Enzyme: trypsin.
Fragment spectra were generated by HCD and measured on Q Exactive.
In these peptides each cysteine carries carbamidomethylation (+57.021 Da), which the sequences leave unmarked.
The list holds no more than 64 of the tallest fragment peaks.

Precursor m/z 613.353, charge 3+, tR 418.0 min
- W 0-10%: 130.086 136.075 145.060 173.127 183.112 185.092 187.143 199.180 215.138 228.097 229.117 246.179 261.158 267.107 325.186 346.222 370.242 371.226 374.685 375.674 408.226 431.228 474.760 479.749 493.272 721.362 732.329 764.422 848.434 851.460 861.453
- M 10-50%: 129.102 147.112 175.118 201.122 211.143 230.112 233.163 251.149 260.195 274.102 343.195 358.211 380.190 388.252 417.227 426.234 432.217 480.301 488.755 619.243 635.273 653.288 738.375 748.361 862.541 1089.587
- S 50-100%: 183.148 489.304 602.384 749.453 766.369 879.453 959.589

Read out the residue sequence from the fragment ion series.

Precursor at m/z 613.353 and 3+, hence neutral mass 1837.037 Da.

The y series goes from the C-terminus, and its starting value is water plus a proton (19.018):
y1 147.112: +128.094 = K
y2 260.195: +113.083 = L/I
y3 388.252: +128.057 = Q
y4 489.304: +101.052 = T
y5 602.384: +113.080 = L/I
y6 749.453: +147.069 = F
y7 862.541: +113.088 = L/I
y8 959.589: +97.048 = P
Last y ion to whole peptide (MH+): 878.46 = a gap of unknown composition

b series from the N-terminal end, starting value H+ (1.007):
b 274.102: +273.095 = possibly C(+57.02) + L/I, or S + W
b 653.288: +379.186 = a gap of unknown composition
b 766.369: +113.081 = L/I
b 879.453: +113.084 = L/I
b 1089.587: +210.134 = possibly L/I + P

Together the steps give (273.095 Da)(379.186 Da)LLPLFLTQLK, with each open stretch written as its mass. Mass does not tell L from I, so L stands for either.

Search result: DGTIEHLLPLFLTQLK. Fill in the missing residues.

Gap 273.095 -> DGT (273.096)
Gap 379.186 -> IEH (379.186)
Calculated mass 1837.035 Da; observed 1837.037 Da.

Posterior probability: 99%
Annotation: 147.112 is y1 | 260.195 is y2 | 388.252 is y3 | 489.304 is y4 | 602.384 is y5 | 749.453 is y6 | 862.541 is y7 | 959.589 is y8 | 480.301 is y8²⁺ | 274.102 is b3 | 653.288 is b6 | 766.369 is b7 | 879.453 is b8 | 488.755 is b9²⁺ | 1089.587 is b10 | 129.102 is y1-H2O | 130.086 is y1-NH3 | 370.242 is y3-H2O | 371.226 is y3-NH3 | 635.273 is b6-H2O | 748.361 is b7-H2O | 374.685 is b7-H2O²⁺ | 861.453 is b8-H2O | 431.228 is b8-H2O²⁺ | 479.749 is b9-H2O²⁺ | 145.060 is a2 | 738.375 is a7 | 851.460 is a8 | 183.148 is internal-LP-CO | 187.143 is internal-TI-CO | 211.143 is internal-LP | 215.138 is internal-TI | 230.112 is internal-TQ | 233.163 is internal-LF-CO | 251.149 is internal-HL | 261.158 is internal-LF | 267.107 is internal-EH | 325.186 is internal-LTQ-H2O | 343.195 is internal-LTQ | 358.211 is internal-PLF | 380.190 is internal-IEH | 493.272 is internal-IEHL